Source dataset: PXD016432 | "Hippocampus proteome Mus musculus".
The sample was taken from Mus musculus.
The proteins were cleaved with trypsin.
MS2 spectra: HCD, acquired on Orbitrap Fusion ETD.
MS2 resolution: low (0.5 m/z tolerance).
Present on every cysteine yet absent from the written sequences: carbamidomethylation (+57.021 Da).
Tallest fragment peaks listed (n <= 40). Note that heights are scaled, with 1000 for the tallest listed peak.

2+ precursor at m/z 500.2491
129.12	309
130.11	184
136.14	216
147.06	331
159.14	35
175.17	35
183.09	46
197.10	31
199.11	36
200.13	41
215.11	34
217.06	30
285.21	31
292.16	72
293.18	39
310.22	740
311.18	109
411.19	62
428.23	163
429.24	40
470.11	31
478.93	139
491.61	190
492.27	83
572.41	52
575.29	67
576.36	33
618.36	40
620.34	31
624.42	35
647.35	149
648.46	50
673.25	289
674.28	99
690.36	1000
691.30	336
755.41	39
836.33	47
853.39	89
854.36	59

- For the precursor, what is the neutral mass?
  In daltons, 998.484, from (m/z − 1.00728) × 2.

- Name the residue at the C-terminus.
  The residue is lysine (K).

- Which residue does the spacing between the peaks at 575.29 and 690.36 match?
  Observed 115.07, residue mass 115.03, matched to aspartate (D).

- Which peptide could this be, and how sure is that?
  (+43.01)-RLDFDYK
Estimated confidence: 0.90
Not ruled out: nothing close

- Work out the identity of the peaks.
  129.12 -> y1-H2O, 136.14 -> Imm-Y, 147.06 -> y1, 200.13 -> b1, 285.21 -> a2, 292.16 -> y2-H2O, 310.22 -> y2, 411.19 -> b3-NH3, 428.23 -> b3, 429.24 -> b3 iso1, 572.41 -> y4, 575.29 -> b4, 576.36 -> b4 iso1, 673.25 -> b5-NH3, 674.28 -> b5-NH3 iso1, 690.36 -> b5, 691.30 -> b5 iso1, 836.33 -> b6-NH3, 853.39 -> b6, 854.36 -> b6 iso1

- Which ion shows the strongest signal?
  The ion observed at m/z 690.36 is b5. It represents the first 5 residues (RLDFD), charge 1+.

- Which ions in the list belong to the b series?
  b1, b3, b4, b5 and b6.

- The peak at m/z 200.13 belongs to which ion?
  m/z 200.13 = b1; the first residue (R), charge 1+.